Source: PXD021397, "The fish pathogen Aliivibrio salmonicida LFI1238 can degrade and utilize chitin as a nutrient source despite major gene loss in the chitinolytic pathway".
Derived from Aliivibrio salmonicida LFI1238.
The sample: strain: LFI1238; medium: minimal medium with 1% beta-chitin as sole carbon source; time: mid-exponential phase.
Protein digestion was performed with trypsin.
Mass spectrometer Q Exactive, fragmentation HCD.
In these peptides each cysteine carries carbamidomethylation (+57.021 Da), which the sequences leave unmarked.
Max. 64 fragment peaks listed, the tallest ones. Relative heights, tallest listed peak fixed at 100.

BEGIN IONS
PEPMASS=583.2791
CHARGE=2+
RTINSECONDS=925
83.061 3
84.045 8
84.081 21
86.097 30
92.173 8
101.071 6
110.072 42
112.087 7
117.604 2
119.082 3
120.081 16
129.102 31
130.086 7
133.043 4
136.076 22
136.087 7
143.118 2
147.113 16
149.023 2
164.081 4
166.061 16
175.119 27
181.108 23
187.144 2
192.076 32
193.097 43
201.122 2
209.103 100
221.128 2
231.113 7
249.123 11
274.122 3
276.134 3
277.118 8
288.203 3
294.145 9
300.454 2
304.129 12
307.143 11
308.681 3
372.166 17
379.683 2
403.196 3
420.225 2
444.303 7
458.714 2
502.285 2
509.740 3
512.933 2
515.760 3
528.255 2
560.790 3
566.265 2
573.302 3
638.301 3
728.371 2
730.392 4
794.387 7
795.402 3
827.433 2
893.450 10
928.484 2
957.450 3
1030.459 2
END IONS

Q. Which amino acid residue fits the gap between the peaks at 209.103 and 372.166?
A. The peaks are 163.063 apart, matching tyrosine (Y) with residue mass 163.063.

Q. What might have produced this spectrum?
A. AHYGVAM[Oxidation]LCK [0.99]

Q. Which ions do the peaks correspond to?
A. 147.113 [y1], 307.143 [y2], 420.225 [y3], 638.301 [y5], 794.387 [y7], 957.450 [y8], 209.103 [b2], 372.166 [b3], 528.255 [b5], 129.102 [y1-H2O], 130.086 [y1-NH3], 403.196 [y3-NH3], 730.392 [y7-CH4SO], 893.450 [y8-CH4SO], 181.108 [a2], 274.122 [internal LC], 84.081 [K-NH3 immonium], 86.097 [L/I immonium], 110.072 [H immonium], 133.043 [C(cam) immonium], 136.076 [Y immonium]